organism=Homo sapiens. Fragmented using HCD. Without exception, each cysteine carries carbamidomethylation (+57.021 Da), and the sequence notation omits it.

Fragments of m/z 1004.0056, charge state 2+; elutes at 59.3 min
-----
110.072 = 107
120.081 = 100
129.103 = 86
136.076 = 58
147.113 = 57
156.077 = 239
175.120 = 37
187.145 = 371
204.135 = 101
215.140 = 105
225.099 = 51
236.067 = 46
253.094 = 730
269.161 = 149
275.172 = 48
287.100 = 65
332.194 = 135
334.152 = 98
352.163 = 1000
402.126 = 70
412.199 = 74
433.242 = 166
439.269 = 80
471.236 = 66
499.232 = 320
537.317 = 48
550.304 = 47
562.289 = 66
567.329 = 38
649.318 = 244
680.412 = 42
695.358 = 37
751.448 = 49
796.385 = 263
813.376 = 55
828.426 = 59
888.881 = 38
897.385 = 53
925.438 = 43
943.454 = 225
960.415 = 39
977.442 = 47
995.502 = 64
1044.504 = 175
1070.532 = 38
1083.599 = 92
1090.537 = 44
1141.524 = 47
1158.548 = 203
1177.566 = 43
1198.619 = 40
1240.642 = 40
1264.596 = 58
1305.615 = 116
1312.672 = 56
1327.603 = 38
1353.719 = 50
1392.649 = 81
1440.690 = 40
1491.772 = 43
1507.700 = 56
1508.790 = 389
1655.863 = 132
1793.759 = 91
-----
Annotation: {"y1": 156.077, "y2": 269.161, "y4": 439.269, "y5": 567.329, "y6": 680.412, "y7": 751.448, "y10": 1083.599, "y11": 1198.619, "y12": 1312.672, "y14": 1508.790, "y15": 1655.863, "y15++": 828.426, "b2": 253.094, "b3": 352.163, "b4": 499.232, "b6": 695.358, "b12": 1327.603, "b13": 1440.690, "y5-NH3": 550.304, "y14-NH3": 1491.772, "b3-H2O": 334.152, "a2": 225.099, "a4": 471.236, "precursor-NH3++": 995.502, "internal NDG": 287.100, "imm(H)": 110.072, "imm(F)": 120.081}
Sequences that fit:
- DHVFPVNDGFQALQGIIH [very high]
Elemental formula: C92H135N25O26
Explained intensity: 54%
From protein: Anthrax toxin receptor 1 (ANTXR1, Q9H6X2)
Taxon: Homo sapiens
Stretches of unproven order: D1-H2, P5-V6, G9-Q11, G15-I16